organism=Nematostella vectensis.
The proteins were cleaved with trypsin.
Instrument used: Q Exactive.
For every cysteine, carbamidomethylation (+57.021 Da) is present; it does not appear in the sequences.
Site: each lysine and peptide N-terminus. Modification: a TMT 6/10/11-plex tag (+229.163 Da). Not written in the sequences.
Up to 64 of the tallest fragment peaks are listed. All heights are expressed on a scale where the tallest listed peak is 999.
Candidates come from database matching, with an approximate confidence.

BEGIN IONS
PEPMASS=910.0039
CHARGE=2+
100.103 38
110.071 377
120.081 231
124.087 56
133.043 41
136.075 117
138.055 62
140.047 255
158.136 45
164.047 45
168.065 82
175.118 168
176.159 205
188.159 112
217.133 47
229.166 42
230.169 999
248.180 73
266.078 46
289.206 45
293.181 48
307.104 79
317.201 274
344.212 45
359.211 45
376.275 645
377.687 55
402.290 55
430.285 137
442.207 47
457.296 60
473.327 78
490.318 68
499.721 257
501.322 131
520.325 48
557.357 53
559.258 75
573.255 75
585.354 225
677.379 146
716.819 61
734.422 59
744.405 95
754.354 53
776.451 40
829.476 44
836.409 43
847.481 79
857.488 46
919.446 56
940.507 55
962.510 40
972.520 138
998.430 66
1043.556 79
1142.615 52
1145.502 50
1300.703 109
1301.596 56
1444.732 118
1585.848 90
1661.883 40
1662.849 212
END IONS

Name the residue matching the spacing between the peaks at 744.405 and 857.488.
It works out to 113.083, which fits leucine or isoleucine (L/I) (residue mass 113.084).

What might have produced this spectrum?
SIAGGEIDAVWDK
Confidence: 0.99

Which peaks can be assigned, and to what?
376.275 (y1 +K); 677.379 (y3 +WD); 776.451 (y4 +V); 847.481 (y5 +A); 962.510 (y6 +D); 317.201 (b1 +S); 430.285 (b2 +I); 501.322 (b3 +A); 744.405 (b6 +GGE); 857.488 (b7 +I); 972.520 (b8 +D); 1043.556 (b9 +A); 1142.615 (b10 +V); 829.476 (y5-H2O); 289.206 (a1); 402.290 (a2); 473.327 (a3); 230.169 (intact tag)

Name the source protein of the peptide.
Thiopurine S-methyltransferase (NEMVEDRAFT_v1g122032, A7SKU0), residues 95 to 107.